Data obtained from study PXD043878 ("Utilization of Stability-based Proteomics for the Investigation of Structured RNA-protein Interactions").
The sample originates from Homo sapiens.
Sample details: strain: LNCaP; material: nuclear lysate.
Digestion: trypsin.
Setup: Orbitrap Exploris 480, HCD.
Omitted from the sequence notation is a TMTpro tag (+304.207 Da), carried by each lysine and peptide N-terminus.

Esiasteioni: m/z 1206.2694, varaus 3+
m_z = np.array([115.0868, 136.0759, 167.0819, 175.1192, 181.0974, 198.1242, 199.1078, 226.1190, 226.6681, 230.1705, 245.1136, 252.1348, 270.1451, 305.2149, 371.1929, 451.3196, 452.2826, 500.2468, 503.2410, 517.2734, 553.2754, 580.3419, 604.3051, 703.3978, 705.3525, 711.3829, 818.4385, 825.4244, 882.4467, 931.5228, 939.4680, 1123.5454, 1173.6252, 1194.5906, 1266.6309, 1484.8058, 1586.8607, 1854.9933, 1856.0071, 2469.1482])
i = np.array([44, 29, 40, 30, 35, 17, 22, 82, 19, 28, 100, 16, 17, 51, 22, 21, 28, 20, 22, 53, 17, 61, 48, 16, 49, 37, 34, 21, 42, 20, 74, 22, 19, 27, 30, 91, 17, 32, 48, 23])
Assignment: FGAMGGGGPSAAGGGTPQPTATPTLNQLLTSPSSAR (prob. 90%)
Mods: only the fixed ones; Precursor mass error: -11.4 ppm; Matched intensity: 71%; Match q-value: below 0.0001; Protein: AT-rich interactive domain-containing protein 1A (ARID1A, O14497); Position in protein: 271-306; Measured neutral mass: 3615.786 Da; Order taken from the database: G2-A3, P9-S10, A12-Q18, P19-T22, P23-L25, N26-Q27, P32-A35
Peak annotations: {"y14": 1484.8058, "int PQ": 226.1190, "b8": 939.4680, "b3": 580.3419, "y5": 517.2734, "tag ion": 305.2149, "y7": 705.3525, "y18 13C": 1856.0071, "y6": 604.3051, "b7": 882.4467, "b4": 711.3829, "int TP-H2O": 181.0974, "y8": 818.4385, "y18": 1854.9933, "y1": 175.1192, "b1": 452.2826, "b11": 1194.5906, "b10": 1123.5454, "int PTAT": 371.1929, "int TP": 199.1078, "b6": 825.4244, "y5-NH3": 500.2468, "y9": 931.5228, "y11": 1173.6252, "int PQ-CO": 198.1242, "int PTA": 270.1451, "int PTA-H2O": 252.1348}